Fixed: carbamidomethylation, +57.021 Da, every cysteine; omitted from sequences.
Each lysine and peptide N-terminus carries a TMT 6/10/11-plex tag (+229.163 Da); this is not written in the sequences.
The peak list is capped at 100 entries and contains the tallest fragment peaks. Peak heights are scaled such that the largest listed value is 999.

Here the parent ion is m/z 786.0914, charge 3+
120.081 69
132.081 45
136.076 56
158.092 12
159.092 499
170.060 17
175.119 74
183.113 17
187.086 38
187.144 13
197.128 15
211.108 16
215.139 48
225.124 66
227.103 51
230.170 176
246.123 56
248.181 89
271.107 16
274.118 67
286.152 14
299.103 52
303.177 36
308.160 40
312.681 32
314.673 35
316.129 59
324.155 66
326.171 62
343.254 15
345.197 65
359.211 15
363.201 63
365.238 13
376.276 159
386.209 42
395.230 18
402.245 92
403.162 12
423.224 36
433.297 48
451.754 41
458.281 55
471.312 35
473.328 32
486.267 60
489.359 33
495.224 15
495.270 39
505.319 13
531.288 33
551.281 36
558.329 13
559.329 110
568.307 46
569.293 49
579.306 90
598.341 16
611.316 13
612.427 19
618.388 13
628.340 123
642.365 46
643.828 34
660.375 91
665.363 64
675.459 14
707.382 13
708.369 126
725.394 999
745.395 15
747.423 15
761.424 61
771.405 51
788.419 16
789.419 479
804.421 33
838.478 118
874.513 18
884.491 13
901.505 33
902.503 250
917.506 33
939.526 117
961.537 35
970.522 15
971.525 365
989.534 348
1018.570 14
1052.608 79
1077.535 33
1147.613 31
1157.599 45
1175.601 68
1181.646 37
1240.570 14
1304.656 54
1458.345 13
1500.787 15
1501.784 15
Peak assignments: 158.092 -> y1-NH3 | 159.092 -> Imm-W | 175.119 -> y1 | 187.144 -> int. LT-CO | 197.128 -> int. LT-H2O | 215.139 -> int. LT | 227.103 -> int. PE | 230.170 -> cleaved tag | 246.123 -> int. SW-CO | 274.118 -> int. SW | 286.152 -> y2-NH3 | 303.177 -> y2 | 308.160 -> int. PEV-H2O | 314.673 -> y5(2+) | 316.129 -> int. WE | 324.155 -> int. PPE | 326.171 -> int. PEV | 345.197 -> b1 | 363.201 -> y6(2+) | 402.245 -> y3 | 403.162 -> int. SWE | 423.224 -> int. PPEV | 458.281 -> b2 | 531.288 -> y4 | 551.281 -> int. PPEVQ | 559.329 -> b3 | 611.316 -> y5-NH3 | 628.340 -> y5 | 642.365 -> b4-H2O | 660.375 -> b4 | 707.382 -> y6-H2O | 708.369 -> y6-NH3 | 725.394 -> y6 | 761.424 -> a5 | 771.405 -> b5-H2O | 789.419 -> b5 | 838.478 -> y7 | 874.513 -> a6 | 884.491 -> b6-H2O | 902.503 -> b6 | 939.526 -> y8 | 961.537 -> a7 | 971.525 -> b7-H2O | 989.534 -> b7 | 1052.608 -> y9 | 1157.599 -> b8-H2O | 1181.646 -> y10 | 1304.656 -> b9 | 1500.787 -> b11-H2O | 1501.784 -> b11-H2O M+1
Best candidate: DLTTELSWELTIPPEVQR
Estimated confidence: 0.99
Calculated mass: 2355.2525 Da | Mass error: -0.0 ppm | Explained intensity: 75% | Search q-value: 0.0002 | Precursor neutral mass: 2355.252 Da | Residues whose order the peaks leave open: none

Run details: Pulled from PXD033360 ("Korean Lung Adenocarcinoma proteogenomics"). Organism of origin: Homo sapiens. Sample conditions: material: lung tissue; clinical group: never-smoker lung adenocarcinoma without EGFR or ALK alteration; extract: tryptic peptides, high-pH reversed-phase fraction, global proteome; fraction: 10. Enzymatic digestion was performed using trypsin. Which instrument and fragmentation? Q Exactive and HCD.